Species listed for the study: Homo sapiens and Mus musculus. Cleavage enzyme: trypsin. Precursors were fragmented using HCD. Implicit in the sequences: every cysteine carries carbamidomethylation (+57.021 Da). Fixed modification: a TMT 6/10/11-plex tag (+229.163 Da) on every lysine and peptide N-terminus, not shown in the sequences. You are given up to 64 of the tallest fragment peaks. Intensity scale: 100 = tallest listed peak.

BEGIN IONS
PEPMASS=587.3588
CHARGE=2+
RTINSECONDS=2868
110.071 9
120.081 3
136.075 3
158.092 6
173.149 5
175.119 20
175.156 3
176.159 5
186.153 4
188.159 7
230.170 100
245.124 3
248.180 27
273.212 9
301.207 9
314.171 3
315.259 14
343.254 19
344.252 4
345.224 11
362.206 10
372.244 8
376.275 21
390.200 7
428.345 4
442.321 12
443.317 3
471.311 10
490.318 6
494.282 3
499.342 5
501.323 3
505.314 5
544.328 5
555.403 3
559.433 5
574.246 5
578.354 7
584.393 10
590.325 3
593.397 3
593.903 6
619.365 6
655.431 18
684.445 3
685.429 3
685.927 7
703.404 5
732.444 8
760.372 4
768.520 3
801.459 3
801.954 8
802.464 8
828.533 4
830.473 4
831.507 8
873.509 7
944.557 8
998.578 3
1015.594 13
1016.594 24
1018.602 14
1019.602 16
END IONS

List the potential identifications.
AAVLAIGSSR
Match probability: 99%

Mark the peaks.
  175.12 y1
  590.33 y6
  703.40 y7
  802.46 y8
  873.51 y9
  301.21 b1
  372.24 b2
  471.31 b3
  584.39 b4
  655.43 b5
  768.52 b6
  158.09 y1-NH3
  245.12 y2-NH3
  273.21 a1
  344.25 a2
  443.32 a3
  578.35 parent-H2O(2+)
  230.17 intact tag

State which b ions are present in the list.
b1, b2, b3, b4, b5 and b6.

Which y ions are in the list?
y1, y6, y7, y8 and y9.

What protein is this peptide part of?
E3 ubiquitin-protein ligase UBR4 (UBR4, Q5T4S7, Homo sapiens), residues 1199 to 1208; the same sequence is also encoded elsewhere (other genes: 1).

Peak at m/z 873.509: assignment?
The ion at m/z 873.509 is y9, corresponding to the last 9 residues (AVLAIGSSR), charge 1+.